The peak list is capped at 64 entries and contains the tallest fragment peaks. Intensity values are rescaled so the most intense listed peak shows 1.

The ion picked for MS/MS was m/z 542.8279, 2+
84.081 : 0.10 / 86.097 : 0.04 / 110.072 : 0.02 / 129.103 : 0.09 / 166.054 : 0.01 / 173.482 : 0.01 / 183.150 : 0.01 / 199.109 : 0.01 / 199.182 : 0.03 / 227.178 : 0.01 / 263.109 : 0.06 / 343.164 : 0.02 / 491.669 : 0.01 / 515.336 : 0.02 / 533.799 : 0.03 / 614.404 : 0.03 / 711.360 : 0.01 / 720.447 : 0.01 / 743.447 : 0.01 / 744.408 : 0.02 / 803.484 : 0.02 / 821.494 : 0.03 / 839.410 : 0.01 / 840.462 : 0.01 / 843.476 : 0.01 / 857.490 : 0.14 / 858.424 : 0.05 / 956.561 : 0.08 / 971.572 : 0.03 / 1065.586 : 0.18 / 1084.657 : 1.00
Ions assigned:
- 515.336: y4
- 614.404: y5 +V
- 743.447: y6 +E
- 857.490: y7 +N
- 956.561: y8 +V
- 840.462: y7-NH3
- 1084.657: parent
- 84.081: Imm-K-NH3
- 86.097: Imm-L/I
Ranked matches:
  KVNEVLNRL (0.99)
Mods: none | Elemental formula: C47H85N15O14 | Calculated monoisotopic mass: 1083.6400 Da | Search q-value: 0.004 | From protein: GTP-binding protein 4 (GTPBP4, Q9BZE4) | Species: Homo sapiens | Measured neutral mass: 1083.641 Da | Residues whose order the peaks leave open: L6-L9

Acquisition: Species of origin: Homo sapiens. The study characterises the HLA class I immunopeptidome of an Ewing sarcoma cell line expressing HLA-A*02:01 to find presented epitopes of the tumour-associated antigen LOXHD1. Cells were analysed before and after interferon gamma exposure, and the eluted peptides were fractionated into pools before LC-MS. The experiment did not involve protease digestion of the sample. Spectra were acquired on Orbitrap Fusion.